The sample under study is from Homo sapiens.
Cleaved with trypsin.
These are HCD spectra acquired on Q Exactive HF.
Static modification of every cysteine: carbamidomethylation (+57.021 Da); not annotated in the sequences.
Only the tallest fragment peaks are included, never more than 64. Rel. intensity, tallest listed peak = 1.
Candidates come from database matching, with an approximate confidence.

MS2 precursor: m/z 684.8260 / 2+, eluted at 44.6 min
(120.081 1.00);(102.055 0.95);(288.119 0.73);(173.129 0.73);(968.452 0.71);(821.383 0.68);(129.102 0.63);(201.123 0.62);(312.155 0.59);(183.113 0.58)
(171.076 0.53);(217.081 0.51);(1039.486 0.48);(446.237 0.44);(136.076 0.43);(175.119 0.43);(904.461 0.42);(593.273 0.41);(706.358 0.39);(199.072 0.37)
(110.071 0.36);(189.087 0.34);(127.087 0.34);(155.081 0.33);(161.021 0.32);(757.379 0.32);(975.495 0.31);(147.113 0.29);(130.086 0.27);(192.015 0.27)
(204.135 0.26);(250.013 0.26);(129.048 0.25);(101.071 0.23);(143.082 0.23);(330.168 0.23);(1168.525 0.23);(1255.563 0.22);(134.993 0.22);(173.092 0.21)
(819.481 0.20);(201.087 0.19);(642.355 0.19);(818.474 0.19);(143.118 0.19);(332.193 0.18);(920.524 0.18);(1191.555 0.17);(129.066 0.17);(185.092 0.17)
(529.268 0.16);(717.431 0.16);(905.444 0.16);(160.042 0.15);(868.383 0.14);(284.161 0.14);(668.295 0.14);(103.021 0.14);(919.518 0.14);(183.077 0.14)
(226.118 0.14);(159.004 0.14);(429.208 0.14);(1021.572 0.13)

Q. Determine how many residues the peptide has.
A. Residue count: 12.

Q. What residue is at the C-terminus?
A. Lysine (K)

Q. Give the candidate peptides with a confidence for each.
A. ISEAFDLM(+15.99)NQGK
Estimated probability: 99%

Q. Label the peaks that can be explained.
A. 147.113: y1, 204.135: y2, 332.193: y3, 446.237: y4, 593.273: y5, 706.358: y6, 821.383: y7, 968.452: y8, 1039.486: y9, 1168.525: y10, 1255.563: y11, 201.123: b2, 330.168: b3, 129.102: y1-H2O, 130.086: y1-NH3, 429.208: y4-NH3, 642.355: y6-CH4SO, 975.495: y9-CH4SO, 183.113: b2-H2O, 312.155: b3-H2O, 173.129: a2, 173.092: int(EA-CO), 183.077: int(EA-H2O), 189.087: int(SE-CO), 199.072: int(SE-H2O), 201.087: int(EA), 217.081: int(SE), 288.119: int(SEA), 101.071: imm Q, 102.055: imm E, 120.081: imm F

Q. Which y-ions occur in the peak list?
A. y1, y2, y3, y4, y5, y6, y7, y8, y9, y10 and y11.

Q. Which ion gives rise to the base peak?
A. Assignment for m/z 120.081: imm F, i.e. the immonium ion of phenylalanine.

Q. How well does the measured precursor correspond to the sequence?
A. Using the theoretical m/z of 684.8268, one obtains an error of -1.2 ppm.